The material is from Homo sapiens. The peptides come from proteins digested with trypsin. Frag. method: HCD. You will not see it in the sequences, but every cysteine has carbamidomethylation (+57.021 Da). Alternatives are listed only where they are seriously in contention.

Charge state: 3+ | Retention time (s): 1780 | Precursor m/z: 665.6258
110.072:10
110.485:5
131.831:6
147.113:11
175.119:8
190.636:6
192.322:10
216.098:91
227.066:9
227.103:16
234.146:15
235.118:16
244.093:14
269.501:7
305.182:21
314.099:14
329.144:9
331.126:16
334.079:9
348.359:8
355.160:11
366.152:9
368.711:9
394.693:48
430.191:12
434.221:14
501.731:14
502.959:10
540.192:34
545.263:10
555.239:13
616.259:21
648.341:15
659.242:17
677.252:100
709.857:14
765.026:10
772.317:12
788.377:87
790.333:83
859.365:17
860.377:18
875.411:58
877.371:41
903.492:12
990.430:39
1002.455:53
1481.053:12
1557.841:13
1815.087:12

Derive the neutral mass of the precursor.
That works out to 1993.856 Da: (m/z − 1.00728) × 3.

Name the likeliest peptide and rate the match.
HPPDDDLSQDSPEQEASK
Match probability: 99%

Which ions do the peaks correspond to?
110.072	imm. H
147.113	y1
216.098	int. SQ
227.103	int. PE
234.146	y2
235.118	b2
244.093	int. QD
305.182	y3
329.144	int. QEA
331.126	int. SQD
355.160	int. PEQ
394.693	y7++
434.221	y4
540.192	int. PPDDD
545.263	y5-NH3
555.239	y15+++
659.242	b6-H2O
677.252	b6
772.317	b7-H2O
788.377	y7
790.333	b7
859.365	b8-H2O
875.411	y8
877.371	b8
990.430	y9